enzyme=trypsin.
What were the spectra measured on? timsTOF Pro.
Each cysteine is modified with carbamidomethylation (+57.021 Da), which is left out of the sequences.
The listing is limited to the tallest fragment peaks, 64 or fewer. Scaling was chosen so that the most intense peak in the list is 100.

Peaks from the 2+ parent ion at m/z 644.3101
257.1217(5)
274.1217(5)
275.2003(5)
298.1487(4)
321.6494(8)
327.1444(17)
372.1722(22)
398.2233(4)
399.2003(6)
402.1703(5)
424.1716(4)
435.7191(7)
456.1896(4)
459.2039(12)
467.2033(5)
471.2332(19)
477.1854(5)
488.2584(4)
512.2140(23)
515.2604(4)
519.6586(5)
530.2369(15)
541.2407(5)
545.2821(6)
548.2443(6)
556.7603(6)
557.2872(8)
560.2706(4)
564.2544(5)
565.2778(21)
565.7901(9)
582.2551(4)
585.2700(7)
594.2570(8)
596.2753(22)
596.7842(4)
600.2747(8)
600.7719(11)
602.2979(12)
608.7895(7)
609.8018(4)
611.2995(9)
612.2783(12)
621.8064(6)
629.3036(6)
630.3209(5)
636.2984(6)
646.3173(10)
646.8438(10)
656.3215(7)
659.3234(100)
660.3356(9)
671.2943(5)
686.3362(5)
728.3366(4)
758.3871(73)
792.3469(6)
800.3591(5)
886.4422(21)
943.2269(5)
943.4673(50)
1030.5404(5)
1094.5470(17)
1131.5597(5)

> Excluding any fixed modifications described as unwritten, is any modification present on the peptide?
Negative.

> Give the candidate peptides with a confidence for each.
{"ASWGQVGNQNAR": "almost certain"}

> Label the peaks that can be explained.
y6-NH3^2+ 321.6494; b3-H2O 327.1444; internal QVGN 399.2003; b4 402.1703; y4-NH3 471.2332; y4 488.2584; b5 530.2369; y10-NH3^2+ 556.7603; y10^2+ 565.2778; y5-NH3 585.2700; y11-NH3^2+ 600.2747; y11-NH3^2+ isotope 600.7719; y5 602.2979; y11^2+ 608.7895; b6-H2O 611.2995; b6-NH3 612.2783; b6 629.3036; y6 659.3234; b7 686.3362; y7 758.3871; b8 800.3591; y8 886.4422; y9 943.4673

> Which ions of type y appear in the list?
y4, y5, y6, y7, y8, y9, y10 and y11.

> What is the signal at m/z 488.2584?
Peak at m/z 488.2584, assigned y4: the last 4 residues (QNAR), charge 1+.